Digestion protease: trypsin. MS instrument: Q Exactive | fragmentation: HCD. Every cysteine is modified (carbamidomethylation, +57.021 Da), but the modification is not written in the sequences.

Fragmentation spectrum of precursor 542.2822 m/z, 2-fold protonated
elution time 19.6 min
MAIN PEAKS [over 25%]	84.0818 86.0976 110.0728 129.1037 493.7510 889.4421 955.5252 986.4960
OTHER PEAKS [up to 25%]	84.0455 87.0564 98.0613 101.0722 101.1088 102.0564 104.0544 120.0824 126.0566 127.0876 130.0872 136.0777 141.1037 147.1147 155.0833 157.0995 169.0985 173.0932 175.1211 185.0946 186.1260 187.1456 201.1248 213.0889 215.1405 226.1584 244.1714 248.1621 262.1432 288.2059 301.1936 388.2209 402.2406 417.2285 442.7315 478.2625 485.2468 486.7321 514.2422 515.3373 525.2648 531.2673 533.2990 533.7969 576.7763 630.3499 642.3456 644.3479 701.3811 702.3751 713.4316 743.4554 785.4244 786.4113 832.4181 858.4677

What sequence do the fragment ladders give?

The precursor m/z of 542.2822 at charge 2+ translates to a neutral mass of 1082.550 Da.

Beginning at water plus a proton (19.018), read the y ions from the C-terminus:
y1 175.1211: +156.1033 = R
y3 417.2285: +242.1074 = a mass that would fit E + L/I, or N + Q
y4 531.2673: +114.0388 = N
y5 644.3479: +113.0806 = L/I
y6 701.3811: +57.0332 = G
y7 832.4181: +131.0370 = M
y8 889.4421: +57.0240 = G
y9 986.4960: +97.0539 = P
Last y ion to whole peptide (MH+): 97.06 = P

Partial sequence: PPGMGLN<gap 242.1074>R. L stands for leucine or isoleucine, which have the same mass.

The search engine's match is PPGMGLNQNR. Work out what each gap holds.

- QN: calculated 242.102, observed 242.1074
Total: 1082.529 Da calculated, 1082.550 Da from the precursor.

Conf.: 99%
Peak assignments:
84.0455: immonium Q-NH3
86.0976: immonium L/I
87.0564: immonium N
101.0722: immonium Q
104.0544: immonium M
175.1211: y1
417.2285: y3
493.7510: y9(2+)
514.2422: y4-NH3
531.2673: y4
644.3479: y5
701.3811: y6
832.4181: y7
889.4421: y8
986.4960: y9